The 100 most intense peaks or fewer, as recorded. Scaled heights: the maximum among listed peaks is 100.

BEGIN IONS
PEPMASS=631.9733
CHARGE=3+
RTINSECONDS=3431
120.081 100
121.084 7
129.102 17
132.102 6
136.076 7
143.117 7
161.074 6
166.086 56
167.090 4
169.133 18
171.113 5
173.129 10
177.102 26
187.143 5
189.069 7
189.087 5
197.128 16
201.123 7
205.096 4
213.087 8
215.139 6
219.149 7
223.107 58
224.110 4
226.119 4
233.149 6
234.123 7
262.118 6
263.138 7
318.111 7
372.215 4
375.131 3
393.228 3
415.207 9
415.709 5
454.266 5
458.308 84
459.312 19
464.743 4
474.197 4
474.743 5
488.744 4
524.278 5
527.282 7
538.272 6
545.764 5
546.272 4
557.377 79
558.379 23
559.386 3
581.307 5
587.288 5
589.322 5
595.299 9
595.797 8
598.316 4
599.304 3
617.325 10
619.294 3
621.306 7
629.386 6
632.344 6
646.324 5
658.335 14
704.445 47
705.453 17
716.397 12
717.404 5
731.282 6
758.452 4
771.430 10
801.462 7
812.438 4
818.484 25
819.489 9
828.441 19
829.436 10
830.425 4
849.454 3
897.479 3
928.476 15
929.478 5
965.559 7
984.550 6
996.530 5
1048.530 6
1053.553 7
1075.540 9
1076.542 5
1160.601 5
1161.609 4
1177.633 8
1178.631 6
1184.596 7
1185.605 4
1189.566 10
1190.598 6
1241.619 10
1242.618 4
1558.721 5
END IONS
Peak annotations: 166.086 y1 | 223.107 y2 | 658.335 b7 | 771.430 b8 | 828.441 b9 | 996.530 b11 | 1053.553 b12 | 527.282 b12++ | 1184.596 b13 | 1241.619 b14 | 621.306 b14++ | 1558.721 b17 | 205.096 y2-H2O | 226.119 internal GPA | 318.111 internal GME | 375.131 internal GMEG | 120.081 imm(F) | 121.084 imm(F) isotope | 167.090 y1 isotope | 224.110 y2 isotope | 1185.605 b13 isotope | 1242.618 b14 isotope
Hits:
#1 KGIGMGNIGPAGMGMEGIGF, 99%
Modified residues: none
Chemical formula: C81H132N22O24S3
Calculated mass: 1892.8947 Da
Error: +1.8 ppm
Matched intensity: 31%
Bond coverage: 10 of 19
Protein match: Heterogeneous nuclear ribonucleoprotein M (HNRNPM, P52272)
Residues whose order the peaks leave open: K1-N7, P10-A11, M15-G17

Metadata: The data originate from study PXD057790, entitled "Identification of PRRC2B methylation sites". Sample: Homo sapiens. Digestion protease: chymotrypsin. The spectra come from Q Exactive, and fragmentation was by HCD.